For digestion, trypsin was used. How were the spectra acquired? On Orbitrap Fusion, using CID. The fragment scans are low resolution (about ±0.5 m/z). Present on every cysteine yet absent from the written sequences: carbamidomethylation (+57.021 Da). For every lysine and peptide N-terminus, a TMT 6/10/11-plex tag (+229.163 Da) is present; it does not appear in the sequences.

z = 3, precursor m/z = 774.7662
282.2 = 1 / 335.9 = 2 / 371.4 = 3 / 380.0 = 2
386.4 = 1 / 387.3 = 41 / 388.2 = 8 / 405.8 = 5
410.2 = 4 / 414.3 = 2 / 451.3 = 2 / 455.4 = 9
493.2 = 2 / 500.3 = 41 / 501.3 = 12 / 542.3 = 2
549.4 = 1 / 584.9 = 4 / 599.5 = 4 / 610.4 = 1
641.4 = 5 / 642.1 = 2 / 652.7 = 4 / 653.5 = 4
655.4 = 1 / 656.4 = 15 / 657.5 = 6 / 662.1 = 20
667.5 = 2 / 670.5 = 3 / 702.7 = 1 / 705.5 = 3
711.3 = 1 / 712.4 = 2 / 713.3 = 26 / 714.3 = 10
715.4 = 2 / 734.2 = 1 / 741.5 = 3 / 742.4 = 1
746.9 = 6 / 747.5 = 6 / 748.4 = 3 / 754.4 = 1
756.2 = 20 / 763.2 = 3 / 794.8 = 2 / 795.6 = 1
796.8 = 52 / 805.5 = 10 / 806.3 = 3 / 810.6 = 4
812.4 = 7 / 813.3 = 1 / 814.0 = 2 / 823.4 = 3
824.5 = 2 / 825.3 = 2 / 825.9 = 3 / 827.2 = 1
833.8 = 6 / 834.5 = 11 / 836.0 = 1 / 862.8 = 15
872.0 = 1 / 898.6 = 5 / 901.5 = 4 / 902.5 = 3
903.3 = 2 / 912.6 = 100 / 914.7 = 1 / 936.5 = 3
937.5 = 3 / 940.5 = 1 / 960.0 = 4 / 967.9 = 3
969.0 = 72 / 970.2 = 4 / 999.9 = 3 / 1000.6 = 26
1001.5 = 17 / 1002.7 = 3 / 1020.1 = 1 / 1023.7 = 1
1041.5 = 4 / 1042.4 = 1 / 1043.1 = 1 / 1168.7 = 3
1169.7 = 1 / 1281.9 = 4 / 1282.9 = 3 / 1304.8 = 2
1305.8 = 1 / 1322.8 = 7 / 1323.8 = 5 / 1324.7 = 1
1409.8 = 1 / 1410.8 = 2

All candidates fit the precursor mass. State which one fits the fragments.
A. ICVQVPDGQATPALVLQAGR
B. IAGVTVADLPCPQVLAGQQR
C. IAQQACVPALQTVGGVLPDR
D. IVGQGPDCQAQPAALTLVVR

Candidate C. Ion types: b and y; matched: 8 for A, 3 for B, 20 for C and 3 for D.

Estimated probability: 99%
What each peak is: y3 (387.3), y3 13C (388.2), y4 (500.3), y4 13C (501.3), b3 (542.3), y5 (599.5), b10^2 (641.4), y6 (656.4), y6 13C (657.5), y13^2 (662.1), b4 (670.5), b11^2 (705.5), y7 (713.3), y7 13C (714.3), b5 (741.5), b5 13C (742.4), b12^2 (756.2), b13-H2O^2 (796.8), b13^2 (805.5), y8 (812.4), y8 13C (813.3), b14^2 (834.5), b15^2 (862.8), b6 (901.5), b6 13C (902.5), b17^2 (969.0), b7 (1000.6), b7 13C (1001.5), y10 (1041.5), y10 13C (1042.4), b9 (1168.7), b9 13C (1169.7), b10 (1281.9), b10 13C (1282.9), y13 (1322.8), y13 13C (1323.8), b11 (1409.8)